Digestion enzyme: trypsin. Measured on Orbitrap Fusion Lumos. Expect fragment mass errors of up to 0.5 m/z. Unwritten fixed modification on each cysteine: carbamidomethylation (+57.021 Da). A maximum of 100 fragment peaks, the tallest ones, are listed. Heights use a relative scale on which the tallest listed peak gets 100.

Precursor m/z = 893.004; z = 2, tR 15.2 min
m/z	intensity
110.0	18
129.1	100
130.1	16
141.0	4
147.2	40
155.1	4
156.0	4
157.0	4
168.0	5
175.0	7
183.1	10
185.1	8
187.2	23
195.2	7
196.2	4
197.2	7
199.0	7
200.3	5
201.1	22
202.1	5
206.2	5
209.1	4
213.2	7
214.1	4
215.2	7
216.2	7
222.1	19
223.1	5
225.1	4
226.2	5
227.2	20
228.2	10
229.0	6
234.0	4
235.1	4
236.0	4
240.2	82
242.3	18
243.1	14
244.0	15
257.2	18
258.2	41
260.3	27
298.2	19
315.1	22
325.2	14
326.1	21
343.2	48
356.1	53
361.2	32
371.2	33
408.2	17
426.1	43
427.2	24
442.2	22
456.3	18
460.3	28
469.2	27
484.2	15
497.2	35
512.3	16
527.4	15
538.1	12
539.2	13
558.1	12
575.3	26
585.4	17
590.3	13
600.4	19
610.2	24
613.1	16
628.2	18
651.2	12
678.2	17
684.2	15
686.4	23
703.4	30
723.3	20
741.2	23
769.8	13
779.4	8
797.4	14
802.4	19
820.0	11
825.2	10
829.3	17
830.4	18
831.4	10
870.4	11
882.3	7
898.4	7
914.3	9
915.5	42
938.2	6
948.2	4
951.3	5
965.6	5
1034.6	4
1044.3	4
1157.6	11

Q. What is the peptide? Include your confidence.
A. EKGEALLELVQDVTLK - 99%

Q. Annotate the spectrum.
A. 129.1 y1-H2O, 147.2 y1, 240.2 b2-H2O, 242.3 y2-H2O, 258.2 b2, 260.3 y2, 298.2 b3-NH3, 315.1 b3, 361.2 y3, 426.1 b4-H2O, 460.3 y4, 497.2 b5-H2O, 575.3 y5, 600.4 a6, 610.2 b6-H2O, 628.2 b6, 686.4 y6-NH3, 703.4 y6, 802.4 y7, 870.4 b8, 915.5 y8, 965.6 b9-H2O, 1157.6 y10

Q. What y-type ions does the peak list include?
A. y1, y2, y3, y4, y5, y6, y7, y8 and y10.

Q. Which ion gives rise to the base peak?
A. It is y1-H2O at m/z 129.1: the last residue (K), charge 1+ after loss of water.

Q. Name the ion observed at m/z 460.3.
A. The ion y4 gives the peak at m/z 460.3; it corresponds to the last 4 residues (VTLK), charge 1+.

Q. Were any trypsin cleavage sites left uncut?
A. 1: after K2.